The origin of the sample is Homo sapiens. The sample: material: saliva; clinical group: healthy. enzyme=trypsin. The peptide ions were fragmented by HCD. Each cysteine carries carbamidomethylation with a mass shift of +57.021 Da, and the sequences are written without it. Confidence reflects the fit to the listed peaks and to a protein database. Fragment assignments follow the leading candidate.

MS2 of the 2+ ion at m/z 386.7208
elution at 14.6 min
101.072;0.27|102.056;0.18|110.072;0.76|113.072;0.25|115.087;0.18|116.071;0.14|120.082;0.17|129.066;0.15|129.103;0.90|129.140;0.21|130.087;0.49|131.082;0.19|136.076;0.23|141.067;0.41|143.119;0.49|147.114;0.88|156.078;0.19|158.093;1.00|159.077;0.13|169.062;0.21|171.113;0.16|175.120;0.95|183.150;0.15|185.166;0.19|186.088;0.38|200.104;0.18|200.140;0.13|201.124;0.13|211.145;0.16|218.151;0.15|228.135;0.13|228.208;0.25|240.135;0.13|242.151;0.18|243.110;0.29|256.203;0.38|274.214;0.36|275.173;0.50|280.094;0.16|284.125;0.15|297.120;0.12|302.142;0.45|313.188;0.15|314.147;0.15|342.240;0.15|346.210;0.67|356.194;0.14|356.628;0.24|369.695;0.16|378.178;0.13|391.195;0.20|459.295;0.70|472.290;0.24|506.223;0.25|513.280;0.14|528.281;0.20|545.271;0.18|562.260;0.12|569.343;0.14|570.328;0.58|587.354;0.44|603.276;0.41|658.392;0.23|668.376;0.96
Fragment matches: 147.114 -> y(1) +K, 218.151 -> y(2) +A, 275.173 -> y(3) +G, 346.210 -> y(4) +A, 459.295 -> y(5) +L, 587.354 -> y(6) +Q, 658.392 -> y(7) +A, 186.088 -> b(2) +NA, 314.147 -> b(3) +Q, 129.103 -> y(1)-H2O, 130.087 -> y(1)-NH3, 200.140 -> y(2)-H2O, 201.124 -> y(2)-NH3, 570.328 -> y(6)-NH3, 169.062 -> b(2)-NH3, 297.120 -> b(3)-NH3, 158.093 -> a(2), 200.104 -> int. AGA, 242.151 -> int. LAG, 313.188 -> int. AQL, 101.072 -> imm(Q)
ID: NAQLAGAK (very high, 99%)
Formula: C32H57N11O11
Calculated monoisotopic mass: 771.4239 Da
Error: +4.1 ppm
Matched intensity: 43%
From protein: Glutamate carboxypeptidase 2 (FOLH1, Q04609)
Position in protein: 216-223
Taxon: Homo sapiens
Observed mass: 771.427 Da
Residues whose order the peaks leave open: none